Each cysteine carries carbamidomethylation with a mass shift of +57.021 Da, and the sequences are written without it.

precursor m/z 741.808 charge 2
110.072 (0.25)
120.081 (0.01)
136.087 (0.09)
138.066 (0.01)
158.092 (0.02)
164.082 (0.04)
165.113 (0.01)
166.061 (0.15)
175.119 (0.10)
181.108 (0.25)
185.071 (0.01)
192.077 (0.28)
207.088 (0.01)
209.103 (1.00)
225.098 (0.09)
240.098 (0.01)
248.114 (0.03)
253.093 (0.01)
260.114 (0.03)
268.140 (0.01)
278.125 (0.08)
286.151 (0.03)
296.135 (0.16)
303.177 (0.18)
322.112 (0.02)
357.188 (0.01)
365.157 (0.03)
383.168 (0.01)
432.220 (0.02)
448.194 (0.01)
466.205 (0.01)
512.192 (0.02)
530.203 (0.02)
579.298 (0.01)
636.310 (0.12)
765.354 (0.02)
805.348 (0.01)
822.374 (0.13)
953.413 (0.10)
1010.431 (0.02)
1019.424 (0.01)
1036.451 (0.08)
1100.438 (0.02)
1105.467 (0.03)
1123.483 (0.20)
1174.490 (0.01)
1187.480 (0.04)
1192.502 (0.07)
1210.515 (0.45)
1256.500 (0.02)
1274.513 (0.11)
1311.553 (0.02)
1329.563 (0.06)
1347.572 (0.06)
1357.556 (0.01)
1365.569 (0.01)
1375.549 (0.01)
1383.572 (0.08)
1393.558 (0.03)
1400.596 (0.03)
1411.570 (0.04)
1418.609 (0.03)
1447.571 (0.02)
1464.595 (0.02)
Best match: AHSSM[Oxidation]MGEGFEQR - 0.99
PTMs: oxidation on M5
Theoretical neutral mass: 1481.6027 Da
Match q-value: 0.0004
Measured neutral mass: 1481.601 Da
Order not fixed by the main ion series: G9-F10
Fragment assignments: 209.103: b2 | 1210.515: y11-CH4SO | 181.108: a2 | 110.072: immonium H | 1123.483: y10-CH4SO | 303.177: y2 | 296.135: b3 | 822.374: y7 | 636.310: y5 | 1274.513: y11 | 175.119: y1 | 953.413: y8 | 225.098: int HS | 1036.451: y9-CH4SO | 278.125: b3-H2O | 1347.572: y12-CH4SO | 1187.480: y10 | 1411.570: y12 | 365.157: b4-H2O | 286.151: y2-NH3 | 1393.558: y12-H2O | 1256.500: y11-H2O | 765.354: y6 | 530.203: b5 | 432.220: y3 | 158.092: y1-NH3 | 512.192: b5-H2O | 383.168: b4 | 120.081: immonium F | 207.088: int HS-H2O | 268.140: a3 | 466.205: b5-CH4SO | 805.348: y7-NH3

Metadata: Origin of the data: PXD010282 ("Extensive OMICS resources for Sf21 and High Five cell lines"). Species in the dataset: Spodoptera frugiperda and Trichoplusia ni. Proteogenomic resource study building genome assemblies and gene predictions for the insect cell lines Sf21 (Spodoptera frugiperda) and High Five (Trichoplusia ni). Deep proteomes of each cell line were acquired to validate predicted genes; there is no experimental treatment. Cleavage enzyme: trypsin. Processing: isotope clusters collapsed and converted to charge 1; other peaks left as measured.